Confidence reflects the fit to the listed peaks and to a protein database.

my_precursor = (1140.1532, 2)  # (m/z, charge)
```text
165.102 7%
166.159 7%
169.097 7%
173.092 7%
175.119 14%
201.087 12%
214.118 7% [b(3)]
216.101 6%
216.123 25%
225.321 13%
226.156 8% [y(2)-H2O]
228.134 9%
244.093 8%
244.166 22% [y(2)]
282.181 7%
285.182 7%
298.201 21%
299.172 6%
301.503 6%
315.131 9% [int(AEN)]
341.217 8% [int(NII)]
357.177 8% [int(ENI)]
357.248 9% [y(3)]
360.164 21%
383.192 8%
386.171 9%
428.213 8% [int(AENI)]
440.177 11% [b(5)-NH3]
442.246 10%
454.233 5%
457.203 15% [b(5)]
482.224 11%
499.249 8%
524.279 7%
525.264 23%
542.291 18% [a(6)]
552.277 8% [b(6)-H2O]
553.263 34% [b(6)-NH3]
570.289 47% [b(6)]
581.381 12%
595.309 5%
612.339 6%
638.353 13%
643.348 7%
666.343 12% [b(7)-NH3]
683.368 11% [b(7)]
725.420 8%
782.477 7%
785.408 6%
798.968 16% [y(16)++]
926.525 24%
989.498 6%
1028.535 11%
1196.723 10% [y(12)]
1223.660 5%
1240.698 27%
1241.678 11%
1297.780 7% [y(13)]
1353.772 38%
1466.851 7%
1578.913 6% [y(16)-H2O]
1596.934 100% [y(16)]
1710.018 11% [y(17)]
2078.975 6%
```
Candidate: AAAENIIPTTTGAAK[Carbamidomethyl]ATALVLPK
Confidence: doubtful, 35%
Precursor neutral mass: 2278.292 Da

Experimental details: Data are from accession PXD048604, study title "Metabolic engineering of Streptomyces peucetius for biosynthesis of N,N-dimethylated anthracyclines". The sample is from Streptomyces peucetius subsp. caesius. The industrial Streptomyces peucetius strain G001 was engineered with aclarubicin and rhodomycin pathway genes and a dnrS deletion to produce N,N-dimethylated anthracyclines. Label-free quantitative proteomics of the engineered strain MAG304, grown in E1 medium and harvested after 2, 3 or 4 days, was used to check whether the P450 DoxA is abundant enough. For digestion, trypsin was used. MS instrument: Q Exactive HF | fragmentation: HCD.